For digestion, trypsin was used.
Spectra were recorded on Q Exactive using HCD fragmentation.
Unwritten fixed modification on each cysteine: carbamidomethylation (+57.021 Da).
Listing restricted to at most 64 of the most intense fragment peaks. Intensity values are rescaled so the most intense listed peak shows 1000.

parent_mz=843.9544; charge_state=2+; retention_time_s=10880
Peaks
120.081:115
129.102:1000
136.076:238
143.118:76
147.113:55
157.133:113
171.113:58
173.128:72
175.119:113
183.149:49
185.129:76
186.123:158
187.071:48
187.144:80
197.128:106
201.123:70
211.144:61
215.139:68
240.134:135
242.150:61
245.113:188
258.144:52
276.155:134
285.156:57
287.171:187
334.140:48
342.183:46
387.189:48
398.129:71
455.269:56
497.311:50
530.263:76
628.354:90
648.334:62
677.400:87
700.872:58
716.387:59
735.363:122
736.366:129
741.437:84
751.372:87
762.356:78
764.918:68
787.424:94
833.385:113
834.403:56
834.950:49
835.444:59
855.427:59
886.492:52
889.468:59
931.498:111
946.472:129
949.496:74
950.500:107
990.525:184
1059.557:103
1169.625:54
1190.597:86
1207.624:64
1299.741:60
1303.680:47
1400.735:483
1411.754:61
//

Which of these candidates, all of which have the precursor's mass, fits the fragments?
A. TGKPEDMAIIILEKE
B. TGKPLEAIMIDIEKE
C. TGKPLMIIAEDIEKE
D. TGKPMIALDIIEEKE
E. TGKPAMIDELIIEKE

C, TGKPLMIIAEDIEKE. Series b and y, matched ions: 8 for A, 11 for B, 16 for C, 9 for D and 9 for E.

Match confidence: 99%
Labelled peaks: 276.155 is y2 | 762.356 is y6 | 833.385 is y7 | 946.472 is y8 | 1059.557 is y9 | 1190.597 is y10 | 1303.680 is y11 | 1400.735 is y12 | 700.872 is y12++ | 764.918 is y13++ | 287.171 is b3 | 497.311 is b5 | 628.354 is b6 | 741.437 is b7 | 1169.625 is b11 | 1411.754 is b13 | 258.144 is y2-H2O | 387.189 is y3-H2O | 834.950 is prec-H2O++ | 835.444 is prec-NH3++ | 342.183 is internal PLM | 455.269 is internal PLMI